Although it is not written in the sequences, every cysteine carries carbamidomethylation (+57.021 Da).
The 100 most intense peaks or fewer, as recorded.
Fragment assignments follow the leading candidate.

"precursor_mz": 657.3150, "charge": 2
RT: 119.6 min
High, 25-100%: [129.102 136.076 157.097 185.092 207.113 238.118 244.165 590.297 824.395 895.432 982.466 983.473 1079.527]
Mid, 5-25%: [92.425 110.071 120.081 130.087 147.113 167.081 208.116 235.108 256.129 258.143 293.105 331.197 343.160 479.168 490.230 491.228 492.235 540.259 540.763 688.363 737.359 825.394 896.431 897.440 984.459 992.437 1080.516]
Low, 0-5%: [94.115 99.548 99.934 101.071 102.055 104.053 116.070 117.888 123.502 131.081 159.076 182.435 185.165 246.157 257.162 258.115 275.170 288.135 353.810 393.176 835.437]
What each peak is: Imm-Y = 136.076; a2 = 207.113; y9 = 982.466; y8 = 895.432; PS-CO internal = 157.097; y7 = 824.395; PS internal = 185.092; y9 M+1 = 983.473; y10 = 1079.527; y1-H2O = 129.102; PSA-H2O internal = 238.118; y2 = 244.165; y5 = 590.297; PS-H2O internal = 167.081; y4 = 491.228; y8 M+1 = 896.431; y7 M+1 = 825.394; y6 = 737.359; y3 = 331.197; b2 = 235.108; y1 = 147.113; PSA internal = 256.129; y1-NH3 = 130.087; a2 M+1 = 208.116; y8 M+2 = 897.440; b5 = 490.230; y10++ = 540.259; Imm-F = 120.081; PSAS internal = 343.160; y4 M+1 = 492.235; SA-CO internal = 131.081; SA internal = 159.076; SASF internal = 393.176
Candidate: AYPSASFVCSPK
Probability: 0.99
Modified residues: only the fixed ones
Monoisotopic mass: 1312.6122 Da
Intensity explained: 84%
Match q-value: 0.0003
Taxon: Helicobacter pylori
Order taken from the database: A1-Y2

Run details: Sample conditions: organism: Helicobacter pylori. Protein cleavage by trypsin.